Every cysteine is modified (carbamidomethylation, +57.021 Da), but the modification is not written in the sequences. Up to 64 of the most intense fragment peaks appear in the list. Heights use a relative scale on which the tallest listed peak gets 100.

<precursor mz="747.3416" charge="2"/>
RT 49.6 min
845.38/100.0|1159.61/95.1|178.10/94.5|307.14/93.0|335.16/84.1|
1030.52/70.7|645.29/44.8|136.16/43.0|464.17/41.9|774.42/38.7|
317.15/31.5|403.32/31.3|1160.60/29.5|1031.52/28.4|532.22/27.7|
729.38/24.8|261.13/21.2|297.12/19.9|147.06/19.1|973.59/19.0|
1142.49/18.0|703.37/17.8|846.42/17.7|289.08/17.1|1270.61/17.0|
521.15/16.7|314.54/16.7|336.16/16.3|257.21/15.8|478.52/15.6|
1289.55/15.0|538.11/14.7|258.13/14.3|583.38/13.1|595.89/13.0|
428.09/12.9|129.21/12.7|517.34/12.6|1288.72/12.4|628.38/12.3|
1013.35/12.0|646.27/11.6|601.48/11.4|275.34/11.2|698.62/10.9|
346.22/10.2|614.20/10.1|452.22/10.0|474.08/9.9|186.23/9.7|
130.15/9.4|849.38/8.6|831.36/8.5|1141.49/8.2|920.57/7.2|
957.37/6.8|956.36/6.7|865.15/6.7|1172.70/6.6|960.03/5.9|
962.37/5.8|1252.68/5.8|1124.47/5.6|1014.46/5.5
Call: [Acetyl]-YEEGQAELEGAQK (confidence 0.80); anything else (confidence 0.20)
Measured neutral mass: 1492.669 Da
Explained peaks: imm Y 136.16, y1 147.06, a1 178.10, y2-H2O 257.21, y2 275.34, a2 307.14, b2-H2O 317.15, b2 335.16, y3 346.22, y4 403.32, b3 464.17, b4 521.15, y5 532.22, y6-NH3 628.38, y6 645.29, y6 13C 646.27, b6-NH3 703.37, y7 774.42, b7-H2O 831.36, y8 845.38, y8 13C 846.42, b7 849.38, y9-NH3 956.36, b8 962.37, y9 973.59, y10 1030.52, y10 13C 1031.52, y11-H2O 1141.49, y11-NH3 1142.49, y11 1159.61, y11 13C 1160.60, y12-H2O 1270.61, y12 1288.72

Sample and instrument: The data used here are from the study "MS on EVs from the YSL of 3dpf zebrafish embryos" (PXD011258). The sample was prepared from Danio rerio. The study characterises extracellular vesicles (exosomes) in zebrafish using CD63-pHluorin as a marker. EVs from cultured zebrafish fibroblasts were profiled first. Then EVs from dissociated 3 dpf embryos expressing CD63-pHluorin in the yolk syncytial layer were enriched by GFP-trap and compared with a background pull-down from non-expressing control embryos. Conditions of this sample: material: extracellular vesicles. The protease here was trypsin. MS instrument: LTQ Orbitrap | fragmentation: HCD. Fragment masses are of low resolution, good to about 0.5 m/z.